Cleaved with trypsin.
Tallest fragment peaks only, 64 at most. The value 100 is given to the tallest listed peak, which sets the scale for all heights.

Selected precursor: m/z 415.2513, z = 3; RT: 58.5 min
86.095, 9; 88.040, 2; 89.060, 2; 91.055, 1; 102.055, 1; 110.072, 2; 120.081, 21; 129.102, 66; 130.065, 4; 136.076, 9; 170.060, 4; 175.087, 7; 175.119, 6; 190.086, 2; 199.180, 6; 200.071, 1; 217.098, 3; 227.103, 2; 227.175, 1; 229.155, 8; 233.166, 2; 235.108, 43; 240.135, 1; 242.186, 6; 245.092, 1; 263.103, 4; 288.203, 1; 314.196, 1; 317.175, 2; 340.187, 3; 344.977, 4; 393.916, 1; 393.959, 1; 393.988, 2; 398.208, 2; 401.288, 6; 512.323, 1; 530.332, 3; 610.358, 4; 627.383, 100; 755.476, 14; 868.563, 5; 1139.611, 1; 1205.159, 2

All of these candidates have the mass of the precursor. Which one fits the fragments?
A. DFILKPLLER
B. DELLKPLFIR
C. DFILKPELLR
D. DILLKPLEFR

Which one? C, DFILKPELLR. Ion matches (b and y): 7 for A, 2 for B, 9 for C and 1 for D.

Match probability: 99%
Explained peaks:
* 627.38 = y5
* 235.11 = a2
* 120.08 = immonium F
* 755.48 = y6
* 86.10 = immonium L/I
* 175.12 = y1
* 242.19 = int LK
* 199.18 = int IL-28
* 401.29 = y3
* 868.56 = y7
* 263.10 = b2
* 610.36 = y5-17
* 530.33 = y4
* 340.19 = int PEL
* 88.04 = a1
* 227.10 = int PE
* 227.18 = int IL
* 102.06 = immonium E
* 512.32 = y4-18
* 288.20 = y2
* 245.09 = b2-18
* 314.20 = y5(2+)